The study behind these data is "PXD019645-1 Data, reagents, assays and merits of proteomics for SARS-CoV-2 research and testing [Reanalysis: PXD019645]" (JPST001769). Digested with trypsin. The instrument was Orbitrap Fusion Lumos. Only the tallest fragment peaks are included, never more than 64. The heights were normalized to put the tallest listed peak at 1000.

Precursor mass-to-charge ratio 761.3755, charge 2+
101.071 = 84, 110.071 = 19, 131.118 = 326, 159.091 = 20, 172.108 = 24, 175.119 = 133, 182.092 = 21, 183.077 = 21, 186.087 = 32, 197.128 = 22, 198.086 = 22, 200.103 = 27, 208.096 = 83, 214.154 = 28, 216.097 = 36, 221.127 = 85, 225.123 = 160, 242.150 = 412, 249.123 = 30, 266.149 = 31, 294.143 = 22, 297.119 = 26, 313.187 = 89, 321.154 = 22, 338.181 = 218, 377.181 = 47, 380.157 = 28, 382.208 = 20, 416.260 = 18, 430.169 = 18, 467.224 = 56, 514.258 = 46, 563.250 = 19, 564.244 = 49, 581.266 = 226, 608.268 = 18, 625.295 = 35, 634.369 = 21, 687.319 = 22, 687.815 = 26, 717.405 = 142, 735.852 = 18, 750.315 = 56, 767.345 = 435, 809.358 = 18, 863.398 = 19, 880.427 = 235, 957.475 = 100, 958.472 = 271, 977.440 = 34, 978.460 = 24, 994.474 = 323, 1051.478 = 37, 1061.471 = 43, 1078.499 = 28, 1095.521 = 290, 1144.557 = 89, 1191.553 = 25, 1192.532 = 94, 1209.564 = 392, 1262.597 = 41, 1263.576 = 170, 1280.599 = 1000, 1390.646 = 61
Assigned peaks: y1 +R (175.12), y2 +Y (338.18), y3 +E (467.22), y4 +N (581.27), y5 +W (767.35), y6 +L (880.43), y7 +N (994.47), y8 +T (1095.52), y9 +N (1209.56), y10 +A (1280.60), b2 +LQ (242.15), b3 +A (313.19), y2-17 (321.15), y4-17 (564.24), y5-17 (750.32), y6-17 (863.40), y7-17 (977.44), y8-17 (1078.50), y9-18 (1191.55), y9-17 (1192.53), y10-18 (1262.60), y10-17 (1263.58), y11-18 (1390.65), b2-17 (225.12), b6-17 (625.30), a2 (214.15), internal QA-28 (172.11), internal AN (186.09), internal NT-18 (198.09), internal QA (200.10), internal NT (216.10), internal WNE (430.17), Q immonium (101.07), W immonium (159.09)
Assignment: LQANTNLWNEYR
Estimated probability: 0.99
Alternative assignments: none
PTMs: none
Monoisotopic mass: 1520.7372 Da
Error: -0.5 ppm
Intensity explained: 74%
Precursor neutral mass: 1520.736 Da